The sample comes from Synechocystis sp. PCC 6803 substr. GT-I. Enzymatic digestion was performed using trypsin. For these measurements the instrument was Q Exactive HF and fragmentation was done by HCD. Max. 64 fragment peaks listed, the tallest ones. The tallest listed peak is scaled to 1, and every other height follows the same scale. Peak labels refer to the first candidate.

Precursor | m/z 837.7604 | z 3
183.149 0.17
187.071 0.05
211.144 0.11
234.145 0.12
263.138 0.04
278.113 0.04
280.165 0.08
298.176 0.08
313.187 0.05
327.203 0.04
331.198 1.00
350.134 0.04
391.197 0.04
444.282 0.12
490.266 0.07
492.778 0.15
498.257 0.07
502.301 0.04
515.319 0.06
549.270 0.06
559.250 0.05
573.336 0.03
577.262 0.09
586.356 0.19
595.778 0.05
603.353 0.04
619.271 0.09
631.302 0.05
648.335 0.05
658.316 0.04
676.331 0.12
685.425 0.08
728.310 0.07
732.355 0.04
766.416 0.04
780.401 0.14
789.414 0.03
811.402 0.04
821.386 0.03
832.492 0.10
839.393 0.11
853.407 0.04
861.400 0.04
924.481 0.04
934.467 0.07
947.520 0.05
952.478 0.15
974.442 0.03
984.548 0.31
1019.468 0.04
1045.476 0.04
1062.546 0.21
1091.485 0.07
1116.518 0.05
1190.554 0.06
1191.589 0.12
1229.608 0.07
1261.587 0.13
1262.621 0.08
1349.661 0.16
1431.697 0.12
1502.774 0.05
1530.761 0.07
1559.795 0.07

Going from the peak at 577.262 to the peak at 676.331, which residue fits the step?
Gap of 99.069 observed, consistent with residue mass 99.068 for valine (V).

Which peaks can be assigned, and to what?
234.145 is y2 +SK; 331.198 is y3 +P; 444.282 is y4 +I; 515.319 is y5 +A; 586.356 is y6 +A; 685.425 is y7 +V; 832.492 is y8 +F; 947.520 is y9 +D; 1062.546 is y10 +N(+0.98); 1191.589 is y11 +E; 1262.621 is y12 +A; 1349.661 is y13 +S; 1559.795 is y15 +PI; 780.401 is y15^2; 187.071 is b2 +GE; 350.134 is b3 +Y; 577.262 is b6 +GGL; 676.331 is b7 +V; 839.393 is b8 +Y; 952.478 is b9 +L; 313.187 is y3-H2O; 559.250 is b6-H2O; 658.316 is b7-H2O; 821.386 is b8-H2O; 934.467 is b9-H2O; 549.270 is a6; 648.335 is a7; 811.402 is a8; 924.481 is a9; 183.149 is int(LP-CO); 211.144 is int(LP); 263.138 is int(VY); 278.113 is int(YGG); 280.165 is int(PIS-H2O); 298.176 is int(PIS); 327.203 is int(GGLV); 391.197 is int(YGGL); 498.257 is int(PISAE)

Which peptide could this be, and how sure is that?
1. GEYGGLVYLPISAEN(+0.98)DFVAAIPSK, almost certain, 99%

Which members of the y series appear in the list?
y2, y3, y4, y5, y6, y7, y8, y9, y10, y11, y12, y13 and y15.

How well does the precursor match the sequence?
The theoretical value, m/z 837.7600, yields a relative error of +0.5 ppm.

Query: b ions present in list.
b2, b3, b6, b7, b8 and b9.

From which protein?
LL-diaminopimelate aminotransferase (dapL, Q55828), residues 152 to 175.